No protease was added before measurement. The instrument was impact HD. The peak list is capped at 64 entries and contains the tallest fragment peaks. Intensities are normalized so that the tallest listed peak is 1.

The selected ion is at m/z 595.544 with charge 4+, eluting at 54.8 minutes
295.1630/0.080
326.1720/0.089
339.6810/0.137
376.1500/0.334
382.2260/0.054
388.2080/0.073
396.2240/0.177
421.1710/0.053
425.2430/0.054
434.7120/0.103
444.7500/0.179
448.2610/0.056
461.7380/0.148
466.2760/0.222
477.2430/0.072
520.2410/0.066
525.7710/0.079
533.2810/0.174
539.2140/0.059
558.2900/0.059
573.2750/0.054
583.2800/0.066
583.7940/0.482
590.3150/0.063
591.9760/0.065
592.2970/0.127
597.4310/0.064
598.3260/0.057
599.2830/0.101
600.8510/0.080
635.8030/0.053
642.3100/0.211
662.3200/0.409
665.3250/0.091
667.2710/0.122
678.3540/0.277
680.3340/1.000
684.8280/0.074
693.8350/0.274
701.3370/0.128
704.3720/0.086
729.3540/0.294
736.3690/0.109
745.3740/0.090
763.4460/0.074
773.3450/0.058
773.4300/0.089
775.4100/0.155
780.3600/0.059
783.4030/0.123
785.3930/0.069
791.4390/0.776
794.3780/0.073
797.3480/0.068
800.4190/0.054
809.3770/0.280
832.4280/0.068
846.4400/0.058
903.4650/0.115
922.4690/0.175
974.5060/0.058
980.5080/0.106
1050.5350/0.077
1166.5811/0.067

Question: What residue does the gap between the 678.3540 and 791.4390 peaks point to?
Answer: The residue mass of leucine or isoleucine (L/I) is 113.0841, which matches the gap of 113.0850.

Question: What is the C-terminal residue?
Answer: E (glutamate).

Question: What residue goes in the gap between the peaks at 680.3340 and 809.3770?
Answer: That is a gap of 129.0430, so it matches glutamate (E) (residue mass 129.0426).

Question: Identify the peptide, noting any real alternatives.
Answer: KHSLPDLPYDYGALEPHINAE [very strong]

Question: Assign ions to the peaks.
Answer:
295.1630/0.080 n/a
326.1720/0.089 internal-LPD
339.6810/0.137 b6 2+
376.1500/0.334 internal-PYD
382.2260/0.054 n/a
388.2080/0.073 n/a
396.2240/0.177 b7 2+
421.1710/0.053 n/a
425.2430/0.054 n/a
434.7120/0.103 n/a
444.7500/0.179 b8 2+
448.2610/0.056 b4-H2O
461.7380/0.148 y8 2+
466.2760/0.222 b4
477.2430/0.072 internal-LEPH
520.2410/0.066 n/a
525.7710/0.079 n/a
533.2810/0.174 internal-PHINA
539.2140/0.059 internal-PYDY
558.2900/0.059 n/a
573.2750/0.054 n/a
583.2800/0.066 y5
583.7940/0.482 b10 2+
590.3150/0.063 n/a
591.9760/0.065 n/a
592.2970/0.127 n/a
597.4310/0.064 n/a
598.3260/0.057 n/a
599.2830/0.101 n/a
600.8510/0.080 n/a
635.8030/0.053 n/a
642.3100/0.211 n/a
662.3200/0.409 y6-H2O
665.3250/0.091 b11 2+
667.2710/0.122 internal-PYDYGA
678.3540/0.277 b6
680.3340/1.000 y6
684.8280/0.074 b12-H2O 2+
693.8350/0.274 b12 2+
701.3370/0.128 n/a
704.3720/0.086 n/a
729.3540/0.294 b13 2+
736.3690/0.109 n/a
745.3740/0.090 n/a
763.4460/0.074 a7
773.3450/0.058 n/a
773.4300/0.089 b7-H2O
775.4100/0.155 n/a
780.3600/0.059 n/a
783.4030/0.123 n/a
785.3930/0.069 n/a
791.4390/0.776 b7
794.3780/0.073 n/a
797.3480/0.068 n/a
800.4190/0.054 n/a
809.3770/0.280 y7
832.4280/0.068 n/a
846.4400/0.058 n/a
903.4650/0.115 n/a
922.4690/0.175 y8
974.5060/0.058 n/a
980.5080/0.106 n/a
1050.5350/0.077 n/a
1166.5811/0.067 b10